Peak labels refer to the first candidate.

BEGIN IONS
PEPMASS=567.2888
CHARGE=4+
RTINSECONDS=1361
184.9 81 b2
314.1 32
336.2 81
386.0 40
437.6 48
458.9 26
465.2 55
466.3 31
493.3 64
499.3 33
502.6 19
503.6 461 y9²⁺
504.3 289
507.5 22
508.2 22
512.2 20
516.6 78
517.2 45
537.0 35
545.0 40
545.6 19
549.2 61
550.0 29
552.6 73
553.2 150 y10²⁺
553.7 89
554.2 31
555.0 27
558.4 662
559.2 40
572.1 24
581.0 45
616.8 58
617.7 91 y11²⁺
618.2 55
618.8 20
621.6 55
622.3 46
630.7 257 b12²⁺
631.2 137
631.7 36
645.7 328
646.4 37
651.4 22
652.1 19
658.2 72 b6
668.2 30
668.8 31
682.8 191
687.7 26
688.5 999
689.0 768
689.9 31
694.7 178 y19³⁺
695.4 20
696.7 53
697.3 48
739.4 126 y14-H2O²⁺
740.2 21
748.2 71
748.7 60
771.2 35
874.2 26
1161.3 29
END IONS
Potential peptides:
1. ALESQELCGTEVPSVPEHGRK (confident, 99%)
Calculated mass: 2265.1059 Da; Share of listed intensity explained: 21%; Bond coverage: 5 of 20; Source protein: Alpha-2-macroglobulin (A2M, P01023); Precursor neutral mass: 2265.126 Da; Residues whose order the peaks leave open: A1-L2, E3-E6, L7-T10, P13-K21

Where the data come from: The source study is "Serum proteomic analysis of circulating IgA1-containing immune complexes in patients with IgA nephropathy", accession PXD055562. The specimen is from Homo sapiens. Digestion: trypsin. Instrument: LTQ Orbitrap Velos. Fragment tolerance: 0.5 m/z.